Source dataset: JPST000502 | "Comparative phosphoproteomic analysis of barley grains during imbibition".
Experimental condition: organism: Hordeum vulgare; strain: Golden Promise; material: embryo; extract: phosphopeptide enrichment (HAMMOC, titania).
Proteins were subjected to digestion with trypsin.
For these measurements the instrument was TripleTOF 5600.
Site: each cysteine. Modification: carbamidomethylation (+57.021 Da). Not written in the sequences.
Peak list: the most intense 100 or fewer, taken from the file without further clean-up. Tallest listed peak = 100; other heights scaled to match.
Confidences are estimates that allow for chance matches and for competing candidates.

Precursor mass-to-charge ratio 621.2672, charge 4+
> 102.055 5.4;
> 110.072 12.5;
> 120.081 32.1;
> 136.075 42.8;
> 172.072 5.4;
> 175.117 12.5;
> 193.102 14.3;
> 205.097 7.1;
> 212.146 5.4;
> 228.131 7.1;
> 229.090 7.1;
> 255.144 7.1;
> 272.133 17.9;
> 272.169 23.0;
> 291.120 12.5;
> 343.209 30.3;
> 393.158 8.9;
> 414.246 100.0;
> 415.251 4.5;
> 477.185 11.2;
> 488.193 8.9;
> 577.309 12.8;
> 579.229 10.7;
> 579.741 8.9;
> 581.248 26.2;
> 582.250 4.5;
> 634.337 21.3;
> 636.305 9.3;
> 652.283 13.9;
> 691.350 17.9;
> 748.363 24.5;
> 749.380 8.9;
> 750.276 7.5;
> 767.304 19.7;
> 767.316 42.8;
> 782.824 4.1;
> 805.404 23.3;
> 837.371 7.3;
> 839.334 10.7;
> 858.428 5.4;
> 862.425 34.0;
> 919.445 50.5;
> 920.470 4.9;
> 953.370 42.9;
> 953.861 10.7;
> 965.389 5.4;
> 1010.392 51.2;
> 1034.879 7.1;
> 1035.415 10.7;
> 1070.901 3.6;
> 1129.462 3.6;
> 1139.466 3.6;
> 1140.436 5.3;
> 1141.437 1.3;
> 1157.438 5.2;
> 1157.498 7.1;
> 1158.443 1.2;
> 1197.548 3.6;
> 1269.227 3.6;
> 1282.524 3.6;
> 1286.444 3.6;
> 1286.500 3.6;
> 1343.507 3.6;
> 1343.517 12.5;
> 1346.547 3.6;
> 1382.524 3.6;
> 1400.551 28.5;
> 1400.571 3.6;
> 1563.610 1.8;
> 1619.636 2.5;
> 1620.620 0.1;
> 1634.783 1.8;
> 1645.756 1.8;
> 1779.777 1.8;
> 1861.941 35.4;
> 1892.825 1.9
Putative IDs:
* RDHGDADAN(+0.98)GFEGGYGGGGGGYAAPR - secure, 98%
Modifications: deamidation on N9 | Calculated monoisotopic mass: 2481.0330 Da | Precursor mass error: +2.7 ppm | Intensity explained: 75% | Precursor neutral mass: 2481.040 Da
Peak identities: y1 +R = 175.117, y2 +P = 272.169, y3 +A = 343.209, y4 +A = 414.246, y5 +Y = 577.309, y6 +G = 634.337, y7 +G = 691.350, y8 +G = 748.363, y9 +G = 805.404, y10 +G = 862.425, y11 +G = 919.445, b2 +RD = 272.133, b3^2 +H = 205.097, b5 +GD = 581.248, b5^2 = 291.120, b6 +A = 652.283, b7 +D = 767.304, b9 +AN(+0.98) = 953.370, b9^2 = 477.185, b10 +G = 1010.392, b11 +F = 1157.438, b11^2 = 579.229, b12 +E = 1286.500, b13 +G = 1343.517, b14 +G = 1400.551, b15 +Y = 1563.610, b17^2 +GG = 839.334, y2-NH3 = 255.144, b7-NH3 = 750.276, b11-H2O = 1139.466, b11-NH3 = 1140.436, b14-H2O = 1382.524, a11 = 1129.462, internal GGG = 172.072, E immonium = 102.055, H immonium = 110.072, F immonium = 120.081, Y immonium = 136.075, y4+i = 415.251, b5+i = 582.250, b11-NH3+i = 1141.437, b11+i = 1158.443